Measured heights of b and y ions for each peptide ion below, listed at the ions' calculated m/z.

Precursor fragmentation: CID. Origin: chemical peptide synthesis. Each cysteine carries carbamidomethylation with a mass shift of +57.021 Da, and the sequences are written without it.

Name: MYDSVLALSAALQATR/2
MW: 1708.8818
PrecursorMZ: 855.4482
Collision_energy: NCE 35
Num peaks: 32
276.167 9 y2
347.204 23 y3
410.138 4 b3
465.772 2 y9++
475.262 48 y4
497.170 2 b4
501.291 2 y10++
557.833 1 y11++
588.346 55 y5
596.238 12 b5
607.367 4 y12++
659.383 70 y6
708.396 3 y14++
709.323 12 b6
730.421 67 y7
780.360 28 b7
789.928 5 y15++
817.453 100 y8
893.444 34 b8
930.537 42 y9
980.476 26 b9
1001.574 31 y10
1051.513 13 b10
1114.658 43 y11
1122.550 35 b11
1213.726 3 y12
1235.634 38 b12
1300.758 2 y13
1363.693 18 b13
1415.785 3 y14
1434.730 22 b14
1535.777 18 b15

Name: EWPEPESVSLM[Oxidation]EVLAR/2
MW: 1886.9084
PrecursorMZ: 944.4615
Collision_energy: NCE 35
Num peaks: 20
359.240 3 y3
458.309 1 y4
587.351 5 y5
639.277 2 b5
673.853 32 y12++
734.387 4 y6
786.901 100 y14++
847.471 3 y7
855.352 2 b7
879.940 4 y15++
934.503 25 y8
954.420 1 b8
1033.571 5 y9
1120.603 9 y10
1249.646 1 y11
1301.572 2 b11
1346.698 28 y12
1475.741 1 y13
1529.683 1 b13
1572.794 5 y14

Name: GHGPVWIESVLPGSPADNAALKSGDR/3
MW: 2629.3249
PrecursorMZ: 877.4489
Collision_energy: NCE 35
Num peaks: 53
347.167 2 y3
434.199 7 y4
438.722 2 b8++
448.230 3 b5
466.251 9 y9++
482.238 3 b9++
523.765 2 y10++
531.772 2 b10++
559.283 2 y11++
562.294 4 y5
588.314 3 b11++
607.810 18 y12++
634.310 8 b6
651.326 4 y13++
665.351 3 b13++
675.378 6 y6
679.837 4 y14++
728.363 100 y15++
746.416 9 y7
747.394 13 b7
757.394 4 b15++
784.905 28 y16++
792.912 5 b16++
817.453 5 y8
834.439 16 y17++
850.426 12 b17++
907.447 3 b18++
931.496 12 y9
942.966 16 b19++
963.468 5 b9
978.484 2 b20++
999.019 23 y20++
1035.026 4 b21++
1046.522 5 y10
1062.537 11 b10
1092.058 17 y21++
1099.074 3 b22++
1117.560 4 y11
1141.592 6 y22++
1142.590 4 b23++
1171.100 11 b24++
1175.621 33 b11
1190.119 16 y23++
1214.612 22 y12
1218.630 56 y24++
1228.614 8 b25++
1301.644 2 y13
1329.695 1 b13
1358.666 3 y14
1416.727 2 b14
1455.719 26 y15
1568.803 2 y16
1699.844 2 b17

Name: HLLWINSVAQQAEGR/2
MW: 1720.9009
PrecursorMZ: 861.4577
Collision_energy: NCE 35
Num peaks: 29
251.150 10 b2
361.183 4 y3
364.234 11 b3
432.220 6 y4
550.314 20 b4
560.279 9 y5
586.805 5 y11++
645.851 2 b11++
663.398 29 b5
679.844 3 y12++
681.370 1 b12++
688.337 17 y6
736.386 2 y13++
759.374 48 y7
777.441 16 b6
792.928 2 y14++
945.475 33 y9
963.541 20 b8
1034.578 17 b9
1059.518 78 y10
1162.637 11 b10
1172.602 61 y11
1290.695 8 b11
1358.681 78 y12
1361.732 8 b12
1471.765 100 y13
1490.775 12 b13
1547.797 2 b14
1584.849 5 y14

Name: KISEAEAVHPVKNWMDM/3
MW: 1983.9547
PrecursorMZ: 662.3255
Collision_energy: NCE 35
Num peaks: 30
242.186 3 b2
265.085 5 y2
329.218 2 b3
396.126 2 y3
458.261 2 b4
483.256 20 b9++
510.736 15 y8++
529.298 3 b5
531.783 5 b10++
579.265 17 y9++
581.317 8 b11++
582.205 4 y4
645.364 12 b12++
696.248 4 y5
702.386 3 b13++
728.839 3 y12++
729.378 8 b7
764.358 11 y13++
795.425 9 b14++
824.343 6 y6
828.446 33 b8
860.946 25 b15++
872.395 100 y15++
918.459 9 b16++
923.411 3 y7
928.937 78 y16++
965.505 16 b9
1020.464 47 y8
1157.523 5 y9
1161.626 2 b11

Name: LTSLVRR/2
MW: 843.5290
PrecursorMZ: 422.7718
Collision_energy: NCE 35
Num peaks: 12
175.119 79 y1
215.139 30 b2
272.190 12 y4++
302.171 2 b3
315.706 60 y5++
331.220 14 y2
366.230 84 y6++
430.288 16 y3
543.373 9 y4
630.405 47 y5
670.425 100 b6
731.452 9 y6

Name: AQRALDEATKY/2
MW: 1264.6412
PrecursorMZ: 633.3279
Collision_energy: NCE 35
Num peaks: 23
310.176 17 y2
356.204 5 b3
392.701 2 b7++
411.224 7 y3
427.241 1 b4
428.220 2 b8++
455.729 2 y8++
478.743 4 b9++
482.261 11 y4
533.780 43 y9++
540.325 12 b5
542.791 53 b10++
597.809 6 y10++
611.304 55 y5
655.352 75 b6
726.330 4 y6
784.395 32 b7
839.415 2 y7
855.432 43 b8
910.452 3 y8
956.480 100 b9
1066.553 3 y9
1084.575 6 b10

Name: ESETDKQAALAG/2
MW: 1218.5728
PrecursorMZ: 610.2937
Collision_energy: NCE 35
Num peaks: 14
260.160 3 y3
331.198 1 y4
437.735 1 y9++
480.717 6 b9++
502.256 4 y10++
530.293 2 y6
537.259 64 b10++
562.199 6 b5
572.778 100 b11++
818.353 1 b7
874.463 1 y9
889.390 3 b8
960.427 9 b9
1073.511 6 b10

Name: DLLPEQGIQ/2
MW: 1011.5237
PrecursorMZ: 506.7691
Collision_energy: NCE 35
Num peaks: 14
147.076 6 y1
229.118 28 b2
260.160 3 y2
317.182 8 y3
342.202 40 b3
439.255 2 b4
445.241 13 y4
568.298 9 b5
574.283 2 y5
671.336 100 y6
696.356 13 b6
753.378 3 b7
784.420 6 y7
866.462 36 b8

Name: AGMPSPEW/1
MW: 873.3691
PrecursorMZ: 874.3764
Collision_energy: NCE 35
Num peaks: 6
431.193 52 y3
444.191 2 b5
518.225 3 y4
615.277 100 y5
670.286 24 b7
746.318 13 y6